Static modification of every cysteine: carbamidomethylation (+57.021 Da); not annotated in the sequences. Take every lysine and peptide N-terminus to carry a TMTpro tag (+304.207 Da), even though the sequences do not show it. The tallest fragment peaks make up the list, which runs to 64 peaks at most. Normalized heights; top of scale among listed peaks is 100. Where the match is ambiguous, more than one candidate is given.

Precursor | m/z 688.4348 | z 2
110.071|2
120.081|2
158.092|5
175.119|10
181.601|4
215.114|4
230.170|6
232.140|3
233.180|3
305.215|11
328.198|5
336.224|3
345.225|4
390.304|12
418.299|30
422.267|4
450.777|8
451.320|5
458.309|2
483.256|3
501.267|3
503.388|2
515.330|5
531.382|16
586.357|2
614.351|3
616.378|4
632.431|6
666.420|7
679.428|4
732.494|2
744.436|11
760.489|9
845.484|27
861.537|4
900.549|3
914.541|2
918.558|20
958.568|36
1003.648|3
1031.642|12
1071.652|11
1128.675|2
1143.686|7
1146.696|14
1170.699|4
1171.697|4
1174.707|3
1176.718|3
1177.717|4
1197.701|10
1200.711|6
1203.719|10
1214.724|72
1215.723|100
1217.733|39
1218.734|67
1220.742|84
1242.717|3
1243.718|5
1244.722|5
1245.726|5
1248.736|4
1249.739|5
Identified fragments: 958.568 (y10) | 418.299 (b1) | 845.484 (y9) | 918.558 (b7) | 531.382 (b2) | 390.304 (a1) | 1031.642 (b8) | 744.436 (y8) | 305.215 (cleaved tag) | 175.119 (y1) | 760.489 (b5) | 632.431 (b3) | 515.330 (y5) | 328.198 (y3-NH3) | 158.092 (y1-NH3) | 679.428 (precursor-H2O^2) | 861.537 (b6) | 215.114 (y2-NH3) | 616.378 (y6) | 345.225 (y3) | 900.549 (b7-H2O) | 232.140 (y2) | 1003.648 (a8) | 503.388 (a2) | 458.309 (y4) | 732.494 (a5)
Sequence: LITGATGLLGR, almost certain
Theoretical neutral mass: 1374.8519 Da | Precursor error: +2.3 ppm | Explained intensity: 32% | Source protein: Methionine adenosyltransferase 2 subunit beta (Mat2b, Q99LB6) | Location: 32-42 | Protein's organism: Mus musculus | Neutral mass: 1374.855 Da | Specificity: one end was not made by the enzyme | Residues the ladder does not order: G4-A5

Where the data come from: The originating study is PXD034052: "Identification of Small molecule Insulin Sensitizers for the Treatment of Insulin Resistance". Material from Mus musculus was analysed. Experimental condition: multiplex: pooled TMTpro-16plex channels of mixed experimental conditions. Proteolytic enzyme: trypsin. Instrument and fragmentation method: Orbitrap Eclipse, HCD.